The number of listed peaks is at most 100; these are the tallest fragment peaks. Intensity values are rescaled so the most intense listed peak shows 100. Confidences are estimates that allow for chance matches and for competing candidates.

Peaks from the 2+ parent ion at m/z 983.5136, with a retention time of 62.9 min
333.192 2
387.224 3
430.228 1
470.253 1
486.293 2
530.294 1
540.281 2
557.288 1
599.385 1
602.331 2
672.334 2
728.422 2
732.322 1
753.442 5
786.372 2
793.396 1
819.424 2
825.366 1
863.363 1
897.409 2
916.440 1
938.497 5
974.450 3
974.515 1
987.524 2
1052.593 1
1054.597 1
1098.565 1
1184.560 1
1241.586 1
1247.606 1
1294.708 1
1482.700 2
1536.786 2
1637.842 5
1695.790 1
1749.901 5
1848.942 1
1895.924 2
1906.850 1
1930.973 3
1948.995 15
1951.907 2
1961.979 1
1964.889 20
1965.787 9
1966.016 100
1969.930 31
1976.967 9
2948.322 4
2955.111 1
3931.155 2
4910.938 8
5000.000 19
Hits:
1) TNLTQNNGAIADGLLHWK (strong, 90%)
Mods: none; Error: +3.0 ppm; Intensity explained: 44%; Bonds covered: 9 of 17; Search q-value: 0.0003; Residues whose order the peaks leave open: T1-L3, Q5-N6, G8-A9, I10-A11, G13-L15, W17-K18
What each peak is: 333.192 (y2), 430.228 (b4), 470.253 (y3), 540.281 (b5-H2O), 672.334 (b6), 753.442 (y6), 786.372 (b7), 819.424 (y15++), 897.409 (b9-NH3), 974.515 (parent-H2O++), 1052.593 (y9), 1098.565 (b11), 1294.708 (y12), 1536.786 (y14), 1637.842 (y15), 1966.016 (parent)

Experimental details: Organism(s): Adineta vaga. The protease used was trypsin. Mass spectrometer used: timsTOF Pro.